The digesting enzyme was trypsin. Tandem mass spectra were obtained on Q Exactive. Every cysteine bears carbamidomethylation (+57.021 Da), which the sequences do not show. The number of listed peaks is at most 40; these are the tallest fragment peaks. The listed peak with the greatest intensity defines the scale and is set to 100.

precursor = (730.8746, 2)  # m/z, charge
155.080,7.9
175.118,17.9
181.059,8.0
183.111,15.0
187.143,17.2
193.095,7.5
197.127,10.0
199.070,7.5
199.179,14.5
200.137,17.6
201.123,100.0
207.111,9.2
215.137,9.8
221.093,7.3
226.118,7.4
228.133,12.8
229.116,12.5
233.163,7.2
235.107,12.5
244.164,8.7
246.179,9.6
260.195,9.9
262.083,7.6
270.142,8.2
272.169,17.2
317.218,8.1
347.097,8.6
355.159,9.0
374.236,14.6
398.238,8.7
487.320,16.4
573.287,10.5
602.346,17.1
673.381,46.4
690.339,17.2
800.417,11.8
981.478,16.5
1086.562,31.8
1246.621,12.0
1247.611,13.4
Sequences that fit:
- LTCGENIADLGGLK (confidence 99%)
Elemental formula: C61H105N17O22S; Precursor mass error: +0.4 ppm; Share of listed intensity explained: 33%; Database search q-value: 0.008; Precursor neutral mass: 1459.735 Da; Order not fixed by the main ion series: L1-T2, G4-I7, L13-K14
Fragment annotation:
mz,ion
187.143,a2
197.127,b2-H2O
215.137,b2
228.133,internal LGG
260.195,y2
317.218,y3
347.097,internal CGE
374.236,y4
487.320,y5
602.346,y6
673.381,y7
1086.562,y11